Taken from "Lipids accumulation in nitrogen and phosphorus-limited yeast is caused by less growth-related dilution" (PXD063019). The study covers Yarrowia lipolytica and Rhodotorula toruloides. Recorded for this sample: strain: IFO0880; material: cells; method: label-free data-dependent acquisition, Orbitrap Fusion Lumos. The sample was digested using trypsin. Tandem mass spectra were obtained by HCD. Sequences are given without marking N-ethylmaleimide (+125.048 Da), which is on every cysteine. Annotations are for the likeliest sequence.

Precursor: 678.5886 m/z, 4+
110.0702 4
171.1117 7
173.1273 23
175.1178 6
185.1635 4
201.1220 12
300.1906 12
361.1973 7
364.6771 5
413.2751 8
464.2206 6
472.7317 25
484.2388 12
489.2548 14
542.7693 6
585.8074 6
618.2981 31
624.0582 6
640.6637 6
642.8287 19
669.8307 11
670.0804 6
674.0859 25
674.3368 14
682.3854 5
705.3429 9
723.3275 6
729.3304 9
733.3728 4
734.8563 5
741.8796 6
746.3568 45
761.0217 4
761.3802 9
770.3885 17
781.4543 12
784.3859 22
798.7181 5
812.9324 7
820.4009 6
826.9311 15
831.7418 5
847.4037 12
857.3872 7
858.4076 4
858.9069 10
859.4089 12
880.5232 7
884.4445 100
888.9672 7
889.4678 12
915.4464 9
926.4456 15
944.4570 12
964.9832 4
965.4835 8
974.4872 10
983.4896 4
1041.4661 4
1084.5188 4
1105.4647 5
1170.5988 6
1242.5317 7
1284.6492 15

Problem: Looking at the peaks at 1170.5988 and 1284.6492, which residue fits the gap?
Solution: The observed gap, 114.0504, agrees with the residue mass of asparagine (N), 114.0429.

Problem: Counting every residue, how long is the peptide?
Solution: It contains 23 residues.

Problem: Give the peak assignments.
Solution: 175.1178 [y1 +R], 361.1973 [y2 +W], 489.2548 [y3 +Q], 618.2981 [y4 +E], 746.3568 [y5 +Q], 847.4037 [y6 +T], 944.4570 [y7 +P], 472.7317 [y7^2], 729.3304 [y18^3], 201.1220 [b2 +SI], 300.1906 [b3 +V], 413.2751 [b4 +L], 1170.5988 [b10], 585.8074 [b10^2], 1284.6492 [b11 +N], 642.8287 [b11^2], 741.8796 [b13^2 +PT], 770.3885 [b14^2 +G], 826.9311 [b15^2 +I], 884.4445 [b16^2 +D], 983.4896 [b18^2 +PT], 784.3859 [b21^3 +QEQ], 364.6771 [y5-H2O^2], 926.4456 [y7-H2O], 464.2206 [y7-NH3^2], 1041.4661 [y8-H2O], 705.3429 [y12-H2O^2], 761.3802 [b14-H2O^2], 974.4872 [b18-H2O^2], 173.1273 [a2], 674.0859 [p-H2O^4], 674.3368 [p-NH3^4], 171.1117 [int GI], 484.2388 [int PTGID], 110.0702 [H immonium]

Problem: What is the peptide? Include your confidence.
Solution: SIVLLHACAHNPTGIDPTQEQWR
Assignment confidence: very strong, 99%
Also possible: none

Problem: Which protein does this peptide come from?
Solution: Aspartate aminotransferase (Rt10032_c05g2275, A0A511KD06, Rhodotorula toruloides), residues 197 to 219 (other genes whose proteins hold it: 1).

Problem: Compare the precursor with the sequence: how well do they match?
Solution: A theoretical m/z of 678.5894 puts the error at -1.2 ppm.

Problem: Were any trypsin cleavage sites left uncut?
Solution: The peptide contains none.